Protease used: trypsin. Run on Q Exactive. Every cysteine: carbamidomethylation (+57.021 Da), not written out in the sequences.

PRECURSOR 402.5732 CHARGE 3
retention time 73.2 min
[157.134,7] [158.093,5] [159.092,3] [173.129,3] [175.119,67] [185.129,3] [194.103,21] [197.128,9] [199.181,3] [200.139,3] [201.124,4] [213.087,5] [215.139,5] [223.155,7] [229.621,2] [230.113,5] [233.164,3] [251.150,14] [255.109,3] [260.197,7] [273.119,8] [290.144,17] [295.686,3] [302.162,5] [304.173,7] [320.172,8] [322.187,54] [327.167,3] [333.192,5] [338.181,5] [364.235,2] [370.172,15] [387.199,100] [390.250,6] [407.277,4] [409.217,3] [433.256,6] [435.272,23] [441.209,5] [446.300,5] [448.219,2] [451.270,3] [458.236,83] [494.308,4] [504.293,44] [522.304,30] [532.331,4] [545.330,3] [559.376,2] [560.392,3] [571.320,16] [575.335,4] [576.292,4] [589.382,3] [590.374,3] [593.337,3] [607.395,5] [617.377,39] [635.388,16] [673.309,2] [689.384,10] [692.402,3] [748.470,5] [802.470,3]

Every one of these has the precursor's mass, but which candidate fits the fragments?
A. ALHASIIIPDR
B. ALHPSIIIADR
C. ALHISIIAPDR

C, ALHISIIAPDR. Matched ions (b and y): 7 for A, 4 for B and 13 for C.

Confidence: 99%
Explained peaks: a2 at 157.13 | y1-NH3 at 158.09 | int IS-CO at 173.13 | y1 at 175.12 | b2 at 185.13 | y3++ at 194.10 | int IS at 201.12 | int PD at 213.09 | int LH-CO at 223.16 | y4++ at 229.62 | int LH at 251.15 | y2-NH3 at 273.12 | y2 at 290.14 | b3-H2O at 304.17 | int HIS-H2O at 320.17 | b3 at 322.19 | int HIS at 338.18 | int LHI at 364.24 | y3-NH3 at 370.17 | y3 at 387.20 | a4 at 407.28 | b4 at 435.27 | y4-NH3 at 441.21 | int LHIS at 451.27 | y4 at 458.24 | a5 at 494.31 | b5-H2O at 504.29 | b5 at 522.30 | y5 at 571.32 | a6 at 607.40 | b6-H2O at 617.38 | b6 at 635.39 | b7 at 748.47